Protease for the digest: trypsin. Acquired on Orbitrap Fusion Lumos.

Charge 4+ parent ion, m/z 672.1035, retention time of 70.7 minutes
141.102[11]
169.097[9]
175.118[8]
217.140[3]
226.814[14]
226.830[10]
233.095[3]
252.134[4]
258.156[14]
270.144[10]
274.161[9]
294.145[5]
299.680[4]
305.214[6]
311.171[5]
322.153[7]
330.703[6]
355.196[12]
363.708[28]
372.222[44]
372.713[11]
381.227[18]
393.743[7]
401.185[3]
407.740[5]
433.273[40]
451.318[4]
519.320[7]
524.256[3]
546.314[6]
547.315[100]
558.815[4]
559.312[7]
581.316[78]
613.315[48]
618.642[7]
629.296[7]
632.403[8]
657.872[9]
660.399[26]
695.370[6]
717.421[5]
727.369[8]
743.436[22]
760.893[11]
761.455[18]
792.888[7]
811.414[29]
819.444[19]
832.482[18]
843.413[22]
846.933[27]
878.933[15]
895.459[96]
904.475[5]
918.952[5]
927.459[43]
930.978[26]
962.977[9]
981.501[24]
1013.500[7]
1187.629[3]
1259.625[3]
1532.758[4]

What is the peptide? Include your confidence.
{"(tmtpro)-QNLTAPATMIDWRPVVHEM(ox)R": "99%"}

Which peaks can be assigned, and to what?
int. AP-CO	141.102
int. AP	169.097
y1	175.118
int. TM	233.095
int. TAP-H2O	252.134
y2-CH4SO	258.156
int. TAP	270.144
cleaved tag	305.214
y2	322.153
int. PATM	401.185
b1	433.273
a2	519.320
y4-CH4SO	524.256
b2	547.315
y9-CH4SO(2+)	581.316
y9(2+)	613.315
y15(3+)	618.642
int. PATMID	629.296
a3	632.403
b3	660.399
y11-CH4SO(2+)	695.370
y11(2+)	727.369
b4-H2O	743.436
y12-CH4SO(2+)	760.893
y12(2+)	792.888
y13-CH4SO(2+)	811.414
y7-CH4SO	819.444
b5	832.482
y13(2+)	843.413
y14-CH4SO(2+)	846.933
y14(2+)	878.933
y15-CH4SO(2+)	895.459
y15-NH3(2+)	918.952
y15(2+)	927.459
y16-CH4SO(2+)	930.978
y16(2+)	962.977
y17-CH4SO(2+)	981.501
y17(2+)	1013.500

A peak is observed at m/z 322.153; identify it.
m/z 322.153 is labelled y2, which refers to the last 2 residues (MR), charge 1+.

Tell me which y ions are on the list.
y1, y2, y9, y11, y12, y13, y14, y15, y16 and y17.

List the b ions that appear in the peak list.
b1, b2, b3 and b5.

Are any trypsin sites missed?
No.